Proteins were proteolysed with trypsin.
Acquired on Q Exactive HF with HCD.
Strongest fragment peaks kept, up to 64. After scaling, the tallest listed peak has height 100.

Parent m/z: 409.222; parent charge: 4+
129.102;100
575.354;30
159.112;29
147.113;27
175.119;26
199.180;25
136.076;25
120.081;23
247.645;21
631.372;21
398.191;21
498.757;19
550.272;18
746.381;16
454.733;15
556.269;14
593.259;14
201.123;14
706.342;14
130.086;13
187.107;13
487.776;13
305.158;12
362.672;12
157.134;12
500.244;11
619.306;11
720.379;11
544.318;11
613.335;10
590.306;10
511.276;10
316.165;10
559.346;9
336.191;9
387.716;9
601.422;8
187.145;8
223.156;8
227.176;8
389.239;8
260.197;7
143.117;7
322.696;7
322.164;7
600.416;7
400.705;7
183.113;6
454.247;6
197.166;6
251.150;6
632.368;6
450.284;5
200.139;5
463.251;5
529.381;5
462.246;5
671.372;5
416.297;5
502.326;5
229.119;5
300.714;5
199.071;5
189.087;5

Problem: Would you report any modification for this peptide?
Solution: Yes, this peptide has deamidation on N10.

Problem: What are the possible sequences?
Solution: {"NKGEALLIAN(+0.98)DYRR": "high, 98%"}

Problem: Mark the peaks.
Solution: y1 = 175.12 | y3++ = 247.65 | y4++ = 305.16 | y5++ = 362.67 | y6++ = 398.19 | y7++ = 454.73 | y8++ = 511.28 | b5 = 500.24 | b6 = 613.34 | immonium Y = 136.08

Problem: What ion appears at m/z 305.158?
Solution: Assignment for m/z 305.158: y4++, i.e. the last 4 residues (DYRR), charge 2+.

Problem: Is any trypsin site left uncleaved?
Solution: 2 skipped, after K2 and R13.